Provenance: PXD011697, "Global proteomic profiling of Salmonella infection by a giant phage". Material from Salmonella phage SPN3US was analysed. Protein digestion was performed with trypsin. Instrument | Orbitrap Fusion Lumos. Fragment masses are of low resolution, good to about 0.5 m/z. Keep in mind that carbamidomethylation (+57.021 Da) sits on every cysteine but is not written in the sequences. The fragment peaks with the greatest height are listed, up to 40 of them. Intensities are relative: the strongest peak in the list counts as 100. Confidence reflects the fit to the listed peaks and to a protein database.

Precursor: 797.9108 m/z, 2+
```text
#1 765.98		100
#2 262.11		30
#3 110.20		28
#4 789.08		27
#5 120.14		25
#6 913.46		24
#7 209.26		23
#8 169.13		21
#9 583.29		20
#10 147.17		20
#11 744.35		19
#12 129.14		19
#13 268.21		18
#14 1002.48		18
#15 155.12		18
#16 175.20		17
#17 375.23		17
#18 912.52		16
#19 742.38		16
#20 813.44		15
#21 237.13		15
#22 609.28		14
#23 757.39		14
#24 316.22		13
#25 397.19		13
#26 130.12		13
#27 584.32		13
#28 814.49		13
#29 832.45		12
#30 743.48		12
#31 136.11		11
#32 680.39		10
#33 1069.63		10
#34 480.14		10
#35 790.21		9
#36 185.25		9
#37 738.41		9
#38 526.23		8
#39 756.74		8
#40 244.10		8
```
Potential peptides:
1. (+26)-KGM(ox)ASGAVIESFLDK (confidence 55%)
Neutral mass: 1593.807 Da
Assignments: 120.14 is Imm-F, 129.14 is y1-H2O, 147.17 is y1, 155.12 is b1, 244.10 is y2-H2O, 262.11 is y2, 375.23 is y3, 583.29 is y11(2+), 609.28 is y5, 738.41 is y6, 744.35 is b8, 789.08 is p-H2O(2+)